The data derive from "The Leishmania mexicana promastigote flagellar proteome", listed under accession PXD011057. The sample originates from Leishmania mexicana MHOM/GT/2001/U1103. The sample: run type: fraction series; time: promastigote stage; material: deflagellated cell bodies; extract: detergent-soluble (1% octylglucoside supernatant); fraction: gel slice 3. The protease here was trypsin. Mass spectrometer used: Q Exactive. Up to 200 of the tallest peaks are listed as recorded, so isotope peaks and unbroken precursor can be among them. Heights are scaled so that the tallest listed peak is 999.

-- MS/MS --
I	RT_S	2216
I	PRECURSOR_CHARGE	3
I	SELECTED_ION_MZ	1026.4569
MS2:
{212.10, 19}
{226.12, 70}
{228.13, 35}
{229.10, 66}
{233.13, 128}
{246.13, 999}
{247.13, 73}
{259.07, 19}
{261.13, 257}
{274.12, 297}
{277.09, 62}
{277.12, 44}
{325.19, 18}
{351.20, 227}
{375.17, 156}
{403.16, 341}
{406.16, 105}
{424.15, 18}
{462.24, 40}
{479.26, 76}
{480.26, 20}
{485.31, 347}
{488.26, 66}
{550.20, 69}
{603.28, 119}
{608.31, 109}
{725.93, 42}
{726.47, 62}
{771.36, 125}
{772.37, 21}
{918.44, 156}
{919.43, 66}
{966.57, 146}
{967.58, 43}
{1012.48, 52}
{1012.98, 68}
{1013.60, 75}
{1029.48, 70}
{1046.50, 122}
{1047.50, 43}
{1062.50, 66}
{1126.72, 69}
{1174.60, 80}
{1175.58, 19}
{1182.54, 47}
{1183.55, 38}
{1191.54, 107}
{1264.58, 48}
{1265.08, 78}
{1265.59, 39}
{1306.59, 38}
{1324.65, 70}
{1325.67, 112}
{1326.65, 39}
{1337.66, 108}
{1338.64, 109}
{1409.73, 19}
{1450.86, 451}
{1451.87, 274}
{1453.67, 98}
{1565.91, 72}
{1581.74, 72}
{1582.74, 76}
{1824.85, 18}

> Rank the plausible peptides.
C(cam)LEM(ox)FEEVAENKEDYKQFYEQFGK
Match confidence: almost certain

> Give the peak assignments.
a(2) at 246.13; a(2)+i at 247.13; b(2) at 274.12; int EM(ox) at 277.09; int FE at 277.12; y(3) at 351.20; a(3) at 375.17; b(3) at 403.16; y(4)-17 at 462.24; y(4) at 479.26; y(4)+i at 480.26; b(4) at 550.20; y(5) at 608.31; y(6) at 771.36; y(6)+i at 772.37; y(7) at 918.44; y(7)+i at 919.43; y(16)^2 at 1012.48; y(16)^2+i at 1012.98; y(8)-17 at 1029.48; y(8) at 1046.50; y(8)+i at 1047.50; y(9) at 1174.60; y(19)-17^2 at 1182.54; y(20)^2 at 1264.58; y(20)^2+i at 1265.08; y(20)^2+2i at 1265.59; y(10) at 1337.66; y(12) at 1581.74; y(12)+i at 1582.74
Further peaks fit a co-eluting peptide: M(ox)LNLDPNILTADKLPQIK, charge 2, m/z 1027.07; its peaks: b(2) at 261.13; y(4) at 485.31; b(4) at 488.26; b(5) at 603.28; y(9) at 1013.60; y(13) at 1450.86